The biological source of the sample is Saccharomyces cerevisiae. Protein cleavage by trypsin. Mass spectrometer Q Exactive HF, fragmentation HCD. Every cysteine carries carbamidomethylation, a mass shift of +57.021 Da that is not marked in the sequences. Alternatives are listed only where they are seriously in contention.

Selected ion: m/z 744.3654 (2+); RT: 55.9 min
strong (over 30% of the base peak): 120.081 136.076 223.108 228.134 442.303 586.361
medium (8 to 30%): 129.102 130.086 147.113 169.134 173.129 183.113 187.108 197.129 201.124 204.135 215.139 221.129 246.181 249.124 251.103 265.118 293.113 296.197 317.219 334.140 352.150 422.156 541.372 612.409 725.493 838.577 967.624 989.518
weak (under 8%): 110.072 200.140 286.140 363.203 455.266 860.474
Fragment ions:
120.081: Imm-F
129.102: y1-18
130.086: y1-17
136.076: Imm-Y
147.113: y1
187.108: y2-17
204.135: y2
223.108: a2
251.103: b2
317.219: y3
334.140: b3-18
352.150: b3
860.474: y8
989.518: y9
Leading candidate: SYTFEDSLDLLGK
Confidence: 99%
Modifications: none
Chemical formula: C67H102N14O24
Theoretical neutral mass: 1486.7191 Da
Precursor mass error: -1.9 ppm
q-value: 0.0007
Termini: one end was not made by the enzyme
Order not fixed by the main ion series: S1-Y2, D6-L10